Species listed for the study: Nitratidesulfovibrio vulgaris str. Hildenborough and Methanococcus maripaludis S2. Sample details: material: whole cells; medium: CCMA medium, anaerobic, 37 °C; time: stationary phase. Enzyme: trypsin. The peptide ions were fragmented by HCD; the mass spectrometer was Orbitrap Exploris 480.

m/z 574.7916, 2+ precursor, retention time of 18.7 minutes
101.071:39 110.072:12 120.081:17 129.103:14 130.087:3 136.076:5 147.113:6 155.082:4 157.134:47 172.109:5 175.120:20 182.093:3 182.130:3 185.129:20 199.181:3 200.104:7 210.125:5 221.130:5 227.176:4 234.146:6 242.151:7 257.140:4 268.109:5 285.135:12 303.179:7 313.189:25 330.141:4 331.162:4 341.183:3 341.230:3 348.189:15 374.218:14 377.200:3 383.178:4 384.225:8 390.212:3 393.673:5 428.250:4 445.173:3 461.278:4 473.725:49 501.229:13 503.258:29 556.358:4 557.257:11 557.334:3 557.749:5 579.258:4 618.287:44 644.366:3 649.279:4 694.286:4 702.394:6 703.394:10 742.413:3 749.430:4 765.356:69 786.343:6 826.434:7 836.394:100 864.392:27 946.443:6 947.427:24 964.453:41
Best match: ALQAFDEAQR
Reliability: 99%
Mods: none; Matched intensity: 70%; Bonds covered: 8 of 9; Species: Nitratidesulfovibrio vulgaris
Identified fragments:
immonium Q 101.071
immonium F 120.081
a2 157.134
internal QA-CO 172.109
y1 175.120
b2 185.129
internal QA 200.104
internal LQ 242.151
y2 303.179
b3 313.189
y3 374.218
y6++ 383.178
b4 384.225
y8-H2O++ 473.725
y4 503.258
y5 618.287
y6 765.356
y7 836.394
y8-H2O 946.443
y8-NH3 947.427
y8 964.453